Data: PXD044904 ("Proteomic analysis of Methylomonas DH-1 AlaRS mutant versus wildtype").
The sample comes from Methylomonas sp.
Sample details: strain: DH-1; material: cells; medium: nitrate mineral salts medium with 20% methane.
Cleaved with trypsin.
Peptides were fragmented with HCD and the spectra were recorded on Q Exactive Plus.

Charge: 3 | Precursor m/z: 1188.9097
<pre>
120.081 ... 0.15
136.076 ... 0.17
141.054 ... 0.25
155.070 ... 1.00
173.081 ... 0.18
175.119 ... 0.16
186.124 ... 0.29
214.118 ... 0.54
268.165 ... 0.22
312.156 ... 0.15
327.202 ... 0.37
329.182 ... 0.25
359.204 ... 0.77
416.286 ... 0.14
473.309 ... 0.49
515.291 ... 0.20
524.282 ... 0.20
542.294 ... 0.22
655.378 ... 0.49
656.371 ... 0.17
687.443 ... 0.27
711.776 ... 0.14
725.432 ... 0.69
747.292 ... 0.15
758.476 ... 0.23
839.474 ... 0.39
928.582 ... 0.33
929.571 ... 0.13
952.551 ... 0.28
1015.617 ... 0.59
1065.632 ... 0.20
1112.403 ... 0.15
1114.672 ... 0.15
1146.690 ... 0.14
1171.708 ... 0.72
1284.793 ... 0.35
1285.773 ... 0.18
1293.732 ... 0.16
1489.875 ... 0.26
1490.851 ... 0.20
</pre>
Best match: TM[+15.9949]DAGEYEAGAFYAAGADIC[+57.0215]TVLGVSGLATIGGVIK - probable
Chemical formula: C156H246N38O53S2 | Intensity explained: 40% | Bond coverage: 10 of 35 | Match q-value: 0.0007 | Precursor neutral mass: 3563.707 Da | Order taken from the database: T1-A11, F12-V22, G27-L28, T30-I31, G33-K36
Interpreted peaks: imm. F (120.081), imm. Y (136.076), internal GGV (214.118), internal IGGV (327.202), internal SGLA (329.182), y4 (416.286), y5 (473.309), y7 (687.443), y8 (758.476), y10 (928.582), y11 (1015.617), b11 (1112.403), y12 (1114.672), y13 (1171.708), y14 (1284.793)